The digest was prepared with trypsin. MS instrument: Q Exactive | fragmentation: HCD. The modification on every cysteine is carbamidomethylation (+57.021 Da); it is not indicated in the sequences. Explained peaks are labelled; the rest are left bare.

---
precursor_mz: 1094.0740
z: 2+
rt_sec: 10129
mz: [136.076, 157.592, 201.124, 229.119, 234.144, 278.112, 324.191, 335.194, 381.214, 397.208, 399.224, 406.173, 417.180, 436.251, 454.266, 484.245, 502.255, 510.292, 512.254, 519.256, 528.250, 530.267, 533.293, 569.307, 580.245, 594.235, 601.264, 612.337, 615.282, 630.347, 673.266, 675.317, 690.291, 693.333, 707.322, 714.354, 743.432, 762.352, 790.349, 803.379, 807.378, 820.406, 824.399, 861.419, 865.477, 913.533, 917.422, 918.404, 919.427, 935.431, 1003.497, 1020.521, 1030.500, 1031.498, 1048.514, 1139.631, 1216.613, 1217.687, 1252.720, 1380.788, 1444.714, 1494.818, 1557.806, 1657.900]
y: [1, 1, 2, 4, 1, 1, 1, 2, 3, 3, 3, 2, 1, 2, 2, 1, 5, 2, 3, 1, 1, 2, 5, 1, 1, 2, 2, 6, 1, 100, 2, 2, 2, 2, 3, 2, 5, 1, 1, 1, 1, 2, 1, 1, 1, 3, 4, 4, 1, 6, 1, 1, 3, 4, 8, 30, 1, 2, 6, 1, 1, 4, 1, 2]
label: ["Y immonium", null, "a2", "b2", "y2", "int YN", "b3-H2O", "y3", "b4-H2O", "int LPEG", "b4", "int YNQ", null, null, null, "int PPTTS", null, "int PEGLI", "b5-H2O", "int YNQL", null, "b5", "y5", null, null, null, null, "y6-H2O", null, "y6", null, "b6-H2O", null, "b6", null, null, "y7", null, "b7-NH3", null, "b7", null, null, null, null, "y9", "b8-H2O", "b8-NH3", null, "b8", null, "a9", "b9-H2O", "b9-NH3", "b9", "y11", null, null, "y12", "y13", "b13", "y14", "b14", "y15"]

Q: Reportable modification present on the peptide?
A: No, there is none to report.

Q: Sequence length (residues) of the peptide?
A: Its length is 20 residues.

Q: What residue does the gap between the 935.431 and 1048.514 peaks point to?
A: Peak-to-peak difference 113.083; matches leucine or isoleucine (L/I), residue mass 113.084.

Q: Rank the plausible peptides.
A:
1. EVIGMYNQLPEGLIPPTTSK (prob. 99%)

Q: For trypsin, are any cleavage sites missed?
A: Zero missed sites.

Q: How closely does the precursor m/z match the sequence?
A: Error in ppm: +1.9 (calculated m/z 1094.0719).

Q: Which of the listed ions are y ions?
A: y2, y3, y5, y6, y7, y9, y11, y12, y13, y14 and y15.

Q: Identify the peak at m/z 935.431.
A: m/z: 935.431 | Ion: b8 | Description: the first 8 residues (EVIGMYNQ), charge 1+